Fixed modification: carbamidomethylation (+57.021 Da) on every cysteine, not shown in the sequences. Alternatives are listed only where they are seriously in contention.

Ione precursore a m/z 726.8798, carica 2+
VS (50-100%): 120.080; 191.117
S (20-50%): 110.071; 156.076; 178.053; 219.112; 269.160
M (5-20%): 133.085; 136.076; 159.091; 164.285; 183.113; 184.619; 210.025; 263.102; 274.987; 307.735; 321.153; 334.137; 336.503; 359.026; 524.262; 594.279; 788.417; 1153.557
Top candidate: AFADFLFASTILH [65%]
Annotation: [(110.071, "imm. H"), (120.080, "imm. F"), (156.076, "y1+"), (191.117, "a2+"), (219.112, "b2+"), (263.102, "int. DF"), (269.160, "y2+"), (334.137, "int. FAD"), (788.417, "y7+")]

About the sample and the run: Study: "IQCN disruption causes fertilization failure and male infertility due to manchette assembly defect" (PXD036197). Sample from Mus musculus. The sample: strain: C57BL/6J; material: testis; time: 8 weeks of age; extract: calmodulin immunoprecipitation eluate. Digestion enzyme: trypsin. The peptides were measured on Q Exactive HF. Fragment peaks have been charge-reduced to 1+ wherever their charge could be determined.